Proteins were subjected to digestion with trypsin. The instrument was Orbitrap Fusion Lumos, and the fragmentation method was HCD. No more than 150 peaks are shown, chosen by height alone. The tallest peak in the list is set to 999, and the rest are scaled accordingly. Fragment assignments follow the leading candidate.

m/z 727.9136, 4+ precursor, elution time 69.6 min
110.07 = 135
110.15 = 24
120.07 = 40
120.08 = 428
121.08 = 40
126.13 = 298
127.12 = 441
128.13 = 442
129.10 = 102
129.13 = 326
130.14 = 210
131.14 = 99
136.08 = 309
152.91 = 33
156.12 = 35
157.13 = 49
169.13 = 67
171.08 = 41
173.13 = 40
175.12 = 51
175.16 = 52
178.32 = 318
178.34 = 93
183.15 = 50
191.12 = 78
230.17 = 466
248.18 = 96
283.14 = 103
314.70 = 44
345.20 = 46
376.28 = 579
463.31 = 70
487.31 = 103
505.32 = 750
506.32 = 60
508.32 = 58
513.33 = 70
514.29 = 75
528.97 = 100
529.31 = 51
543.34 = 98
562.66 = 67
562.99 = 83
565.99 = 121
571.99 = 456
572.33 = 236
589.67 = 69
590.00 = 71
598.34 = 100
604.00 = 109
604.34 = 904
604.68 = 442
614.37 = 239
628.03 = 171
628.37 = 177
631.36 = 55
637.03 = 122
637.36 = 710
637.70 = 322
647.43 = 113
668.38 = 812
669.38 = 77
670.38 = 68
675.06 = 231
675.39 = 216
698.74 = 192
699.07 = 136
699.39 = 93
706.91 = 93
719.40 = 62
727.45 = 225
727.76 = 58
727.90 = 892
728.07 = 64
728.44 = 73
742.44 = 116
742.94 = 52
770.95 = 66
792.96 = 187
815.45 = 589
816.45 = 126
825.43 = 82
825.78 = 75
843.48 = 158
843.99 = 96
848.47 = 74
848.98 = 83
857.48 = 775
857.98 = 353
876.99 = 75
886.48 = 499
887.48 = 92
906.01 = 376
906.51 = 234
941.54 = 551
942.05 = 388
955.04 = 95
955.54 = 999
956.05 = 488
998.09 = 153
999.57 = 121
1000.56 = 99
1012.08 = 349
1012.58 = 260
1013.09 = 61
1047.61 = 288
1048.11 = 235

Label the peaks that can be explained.
immonium F	120.08
immonium F+i	121.08
reporter	126.13
reporter	127.12
reporter	128.13
reporter	129.13
reporter	130.14
reporter	131.14
immonium Y	136.08
whole tag	230.17
b3²⁺	314.70
y1	376.28
y2-H2O	487.31
y2	505.32
y2+i	506.32
b9³⁺	528.97
b9³⁺+i	529.31
b10³⁺	571.99
b10³⁺+i	572.33
b11³⁺	604.34
b11³⁺+i	604.68
b12³⁺	637.36
b12³⁺+i	637.70
y3	668.38
y3+i	669.38
y3+2i	670.38
b13³⁺	675.06
b13³⁺+i	675.39
b14³⁺	698.74
b14³⁺+i	699.07
b7²⁺	706.91
b8²⁺	742.44
b8²⁺+i	742.94
b9²⁺	792.96
y4	815.45
y4+i	816.45
b10-H2O²⁺	848.47
b10-H2O²⁺+i	848.98
b10²⁺	857.48
b10²⁺+i	857.98
y5	886.48
y5+i	887.48
b11²⁺	906.01
b11²⁺+i	906.51
b12²⁺	955.54
b12²⁺+i	956.05
y6	999.57
b13²⁺	1012.08
b13²⁺+i	1012.58
b14²⁺	1047.61
b14²⁺+i	1048.11

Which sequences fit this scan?
(tmt)-RLETYYK(tmt)ATEPVIAFYEK(tmt), very high

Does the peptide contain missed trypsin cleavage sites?
2 skipped, after R1 and K7.

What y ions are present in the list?
y1, y2, y3, y4, y5 and y6.

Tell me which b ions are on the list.
b3, b7, b8, b9, b10, b11, b12, b13 and b14.